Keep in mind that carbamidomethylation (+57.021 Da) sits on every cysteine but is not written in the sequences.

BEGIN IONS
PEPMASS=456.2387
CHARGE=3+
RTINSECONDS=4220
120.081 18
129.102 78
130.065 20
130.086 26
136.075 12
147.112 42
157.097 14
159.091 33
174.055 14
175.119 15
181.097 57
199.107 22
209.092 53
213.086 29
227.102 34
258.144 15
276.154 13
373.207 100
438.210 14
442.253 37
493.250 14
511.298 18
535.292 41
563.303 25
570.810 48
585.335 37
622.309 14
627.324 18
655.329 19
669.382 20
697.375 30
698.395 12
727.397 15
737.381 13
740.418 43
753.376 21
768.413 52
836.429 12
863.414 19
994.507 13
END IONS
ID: EPAWRPSGIPEK (0.99)
Calculated mass: 1365.7041 Da; Protein match: Polyamine-modulated factor 1 (PMF1, Q6P1K2); Neutral mass: 1365.694 Da
Marked peaks: {"129.10": "y1-18", "130.09": "y1-17", "147.11": "y1", "159.09": "W immonium", "199.11": "a2", "209.09": "b2-18", "227.10": "b2", "258.14": "y2-18", "276.15": "y2", "373.21": "y3", "442.25": "y8^2+", "535.29": "y9^2+", "570.81": "y10^2+", "622.31": "b5-18", "727.40": "y7", "863.41": "b8-18", "994.51": "b9"}

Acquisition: Sample: Homo sapiens. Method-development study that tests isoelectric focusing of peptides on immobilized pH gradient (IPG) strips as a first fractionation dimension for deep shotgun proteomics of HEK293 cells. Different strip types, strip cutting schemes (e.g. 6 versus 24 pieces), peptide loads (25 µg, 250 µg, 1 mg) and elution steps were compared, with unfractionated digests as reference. Experimental condition: run type: fraction series; strain: HEK293; material: cells; dose: 250 µg peptide; fraction: 05. Peptides were generated by digestion with trypsin. Note that fragmentation was by HCD.